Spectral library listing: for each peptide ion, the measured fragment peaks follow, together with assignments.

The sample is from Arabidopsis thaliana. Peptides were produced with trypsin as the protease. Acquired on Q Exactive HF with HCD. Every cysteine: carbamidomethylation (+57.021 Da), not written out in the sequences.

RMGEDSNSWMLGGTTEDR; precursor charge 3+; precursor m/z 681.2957
104.053 | 11 (immonium M)
123.989 | 3
129.103 | 6
130.065 | 11
132.081 | 3
159.092 | 40 (immonium W)
169.134 | 5
175.119 | 19 (y1)
187.088 | 10
197.128 | 9
210.025 | 100
212.021 | 3
212.041 | 17
217.137 | 4
268.013 | 15
285.039 | 34
290.145 | 5 (y2)
296.197 | 13
302.109 | 4
344.129 | 4
361.198 | 59
395.267 | 4
398.124 | 19
426.119 | 15
430.169 | 3 (b8-18^2+)
439.175 | 4 (b8^2+)
476.226 | 9
509.708 | 5
518.219 | 5
520.234 | 5 (y4)
523.212 | 6 (b9-18^2+)
523.708 | 8 (b9-17^2+)
532.216 | 3 (b9^2+)
547.263 | 19
555.161 | 22
575.242 | 11
589.232 | 6
616.319 | 5
621.284 | 6 (y5)
659.306 | 4
664.848 | 11
675.322 | 21
678.305 | 20 (y6)
685.314 | 3
686.202 | 4
717.319 | 6 (y7-18)
735.327 | 68 (y7)
790.320 | 8 (b7)
806.361 | 28
848.412 | 32 (y8)
859.338 | 9 (b8-18)
877.346 | 19 (b8)
917.396 | 6
926.455 | 3
935.404 | 61
979.452 | 15 (y9)
997.491 | 5
1048.482 | 5
1063.430 | 19 (b9)
1065.410 | 5
1134.457 | 6
1151.499 | 24
1194.466 | 18 (b10)
1328.675 | 4
Certainty: 0.99

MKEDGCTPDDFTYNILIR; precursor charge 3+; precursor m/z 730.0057
102.056 | 6 (immonium E)
104.053 | 5 (immonium M)
110.072 | 5
120.081 | 90 (immonium F)
129.102 | 44
136.076 | 51 (immonium Y)
141.102 | 4
147.112 | 10
171.308 | 5
175.119 | 53 (y1)
185.128 | 4
199.180 | 9 (int. IL-28)
200.139 | 5
201.123 | 5
207.113 | 6
213.087 | 24 (int. PD)
215.139 | 6
227.176 | 5 (int. IL)
229.118 | 6
237.125 | 7
243.519 | 4
244.165 | 4
246.213 | 4
260.142 | 9 (b2)
272.173 | 4
278.113 | 8 (int. YN)
283.105 | 4
288.202 | 33 (y2)
298.210 | 5
302.091 | 44
328.114 | 48 (int. PDD)
360.466 | 5
401.286 | 57 (y3)
447.190 | 6
493.201 | 4
514.372 | 27 (y4)
575.716 | 6
576.220 | 14
628.416 | 98 (y5)
683.854 | 21 (y11^2+)
691.274 | 7
699.272 | 6 (b12^2+)
721.262 | 9 (b6)
774.449 | 6 (y6-17)
791.478 | 100 (y6)
804.306 | 6 (b7-18)
822.318 | 37 (b7)
849.436 | 6
875.496 | 6 (y7-17)
892.521 | 74 (y7)
1039.591 | 18 (y8)
1088.557 | 6
1149.417 | 26 (b10)
1154.601 | 19 (y9)
1269.658 | 6 (y10)
1296.497 | 8 (b11)
1366.692 | 7 (y11)
Certainty: 0.98

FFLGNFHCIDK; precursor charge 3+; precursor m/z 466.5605
103.054 | 2
110.072 | 3 (immonium H)
113.083 | 2
120.081 | 100 (immonium F)
126.055 | 7
129.102 | 8 (y1-18)
130.086 | 10 (y1-17)
147.113 | 7 (y1)
155.117 | 3
161.092 | 11
173.128 | 4
176.107 | 13
183.111 | 2
200.116 | 12
201.122 | 8
208.962 | 19
233.164 | 9
262.139 | 3 (y2)
267.149 | 23 (a2)
295.143 | 3 (b2)
302.088 | 9
312.154 | 2
322.130 | 3
328.129 | 3
337.135 | 23
347.078 | 3
349.615 | 4
351.626 | 3
361.197 | 10
364.619 | 3
385.134 | 4
401.143 | 2
410.152 | 10
414.152 | 3
414.645 | 4
421.140 | 15
421.678 | 3
423.146 | 9
444.663 | 3
445.159 | 2
489.133 | 3
490.135 | 14
495.727 | 6 (y8^2+)
516.120 | 3
535.252 | 7 (y4)
552.268 | 10 (y9^2+)
553.186 | 2
572.181 | 4
585.210 | 3
603.222 | 16
628.218 | 3
629.204 | 3
672.314 | 7 (y5)
696.246 | 2
697.229 | 3
714.255 | 15
753.264 | 7
787.269 | 8
788.285 | 7
789.285 | 11
801.290 | 2
819.288 | 22
836.332 | 4
990.445 | 7 (y8)
Certainty: 0.99